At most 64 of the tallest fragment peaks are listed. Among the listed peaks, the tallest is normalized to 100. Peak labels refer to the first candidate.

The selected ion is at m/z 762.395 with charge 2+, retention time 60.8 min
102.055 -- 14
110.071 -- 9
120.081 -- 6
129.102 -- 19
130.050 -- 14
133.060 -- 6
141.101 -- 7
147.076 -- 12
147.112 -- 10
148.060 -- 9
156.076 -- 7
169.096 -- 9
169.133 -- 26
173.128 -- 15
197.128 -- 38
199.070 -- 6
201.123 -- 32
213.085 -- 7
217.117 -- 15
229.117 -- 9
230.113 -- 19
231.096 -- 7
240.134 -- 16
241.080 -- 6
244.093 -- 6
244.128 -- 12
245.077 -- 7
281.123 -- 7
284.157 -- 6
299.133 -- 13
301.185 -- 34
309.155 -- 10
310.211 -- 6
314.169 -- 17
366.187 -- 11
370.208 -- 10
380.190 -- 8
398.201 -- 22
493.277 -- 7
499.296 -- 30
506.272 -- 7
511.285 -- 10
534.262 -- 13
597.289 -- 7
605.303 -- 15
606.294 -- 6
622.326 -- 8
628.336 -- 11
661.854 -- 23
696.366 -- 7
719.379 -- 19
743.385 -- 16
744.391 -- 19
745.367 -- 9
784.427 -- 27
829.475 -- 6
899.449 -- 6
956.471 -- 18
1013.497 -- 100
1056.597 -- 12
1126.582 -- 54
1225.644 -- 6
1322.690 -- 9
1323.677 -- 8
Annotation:
| m/z | ion |
|---|---|
| 102.055 | immonium E |
| 281.123 | b3-H2O |
| 284.157 | int SPV |
| 299.133 | b3 |
| 310.211 | int PVI |
| 370.208 | a4 |
| 380.190 | b4-H2O |
| 398.201 | b4 |
| 493.277 | b5-H2O |
| 499.296 | y4 |
| 511.285 | b5 |
| 628.336 | y5 |
| 661.854 | y13(2+) |
| 696.366 | y14-H2O(2+) |
| 784.427 | y7 |
| 899.449 | y8 |
| 956.471 | y9 |
| 1013.497 | y10 |
| 1126.582 | y11 |
| 1225.644 | y12 |
| 1322.690 | y13 |
Suggested sequence: NSPVIGGN[+0.9840]GVEPINR [secure, 99%]
Modified residues: deamidation on N8
Elemental formula: C64H106N20O23
Calculated mass: 1522.7740 Da
Matched intensity: 42%
Bond coverage: 9 of 14
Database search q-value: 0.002
Organism: Blautia producta
Neutral mass: 1522.775 Da

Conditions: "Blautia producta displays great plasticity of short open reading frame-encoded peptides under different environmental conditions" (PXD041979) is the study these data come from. Sampled organism(s): Blautia producta ATCC 27340 = DSM 2950. Sample details: strain: DSM 2950; genome: CP039126; material: cells; time: exponential phase; medium: YCFA; extract: low-molecular-weight fraction, basic depletion (ACN/TEAB). Digestion was done with trypsin. Fragmentation used: HCD.